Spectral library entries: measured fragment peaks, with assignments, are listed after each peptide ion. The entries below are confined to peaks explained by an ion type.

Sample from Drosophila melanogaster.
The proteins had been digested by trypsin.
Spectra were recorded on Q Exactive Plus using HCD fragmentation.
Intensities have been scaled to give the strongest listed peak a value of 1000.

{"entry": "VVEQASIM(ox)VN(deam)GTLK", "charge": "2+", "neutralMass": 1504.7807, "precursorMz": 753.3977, "data": [[129.102, 737, "y1-H2O"], [147.113, 363, "y1"], [171.149, 1000, "a2"], [199.144, 771, "b2"], [229.118, 134, "int VE"], [240.098, 330, "int EQ-H2O"], [258.109, 267, "int EQ"], [328.187, 201, "b3"], [418.266, 272, "y4"], [456.246, 156, "b4"], [533.293, 422, "y5"], [580.801, 142, "y11-H2O 2+"], [632.362, 277, "y6"], [779.397, 407, "y7"], [892.481, 204, "y8"], [915.513, 135, "y9-CH4SO"], [979.513, 761, "y9"], [986.551, 140, "y10-CH4SO"], [1050.552, 646, "y10"], [1178.608, 135, "y11"], [1307.652, 358, "y12"]]}
Confidence in the match: high